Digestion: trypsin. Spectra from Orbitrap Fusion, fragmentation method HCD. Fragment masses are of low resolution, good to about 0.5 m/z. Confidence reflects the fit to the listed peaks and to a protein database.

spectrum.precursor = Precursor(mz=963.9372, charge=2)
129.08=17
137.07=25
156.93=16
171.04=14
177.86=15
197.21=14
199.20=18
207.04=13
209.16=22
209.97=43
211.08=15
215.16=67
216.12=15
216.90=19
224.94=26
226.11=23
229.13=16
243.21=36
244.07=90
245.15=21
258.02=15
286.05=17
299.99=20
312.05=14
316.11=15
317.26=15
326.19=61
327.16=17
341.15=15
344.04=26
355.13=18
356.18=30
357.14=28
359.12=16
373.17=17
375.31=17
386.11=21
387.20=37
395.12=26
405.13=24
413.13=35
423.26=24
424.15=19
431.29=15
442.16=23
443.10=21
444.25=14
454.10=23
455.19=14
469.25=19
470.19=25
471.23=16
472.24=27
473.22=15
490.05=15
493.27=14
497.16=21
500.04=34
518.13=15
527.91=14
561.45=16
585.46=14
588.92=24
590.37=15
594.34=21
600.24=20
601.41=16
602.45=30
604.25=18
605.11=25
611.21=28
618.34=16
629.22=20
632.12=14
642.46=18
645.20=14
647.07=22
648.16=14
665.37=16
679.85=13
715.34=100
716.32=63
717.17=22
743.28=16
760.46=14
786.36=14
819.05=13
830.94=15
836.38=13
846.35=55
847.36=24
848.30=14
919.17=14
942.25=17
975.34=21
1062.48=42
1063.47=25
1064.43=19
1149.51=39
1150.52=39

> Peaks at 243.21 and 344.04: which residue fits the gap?
Delta = 100.83; match: threonine (T) (residue mass 101.05).

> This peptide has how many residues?
18 residues long.

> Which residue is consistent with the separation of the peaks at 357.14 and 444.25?
gap=87.11; residue=serine (S); residue mass=87.03

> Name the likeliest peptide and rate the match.
EITSSEMSSEMPSSSLPK - 99%

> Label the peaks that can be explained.
129.08 is y1-H2O, 215.16 is a2, 243.21 is b2, 244.07 is y2, 316.11 is a3, 326.19 is b3-H2O, 344.04 is b3, 357.14 is y3, 413.13 is b4-H2O, 431.29 is b4, 444.25 is y4, 518.13 is b5, 600.24 is y6-H2O, 618.34 is y6, 629.22 is b6-H2O, 715.34 is y7, 846.35 is y8, 975.34 is y9, 1062.48 is y10, 1063.47 is y10 isotope, 1149.51 is y11

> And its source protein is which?
Protein SPA2 (SPA2, P23201), residues 831 to 848.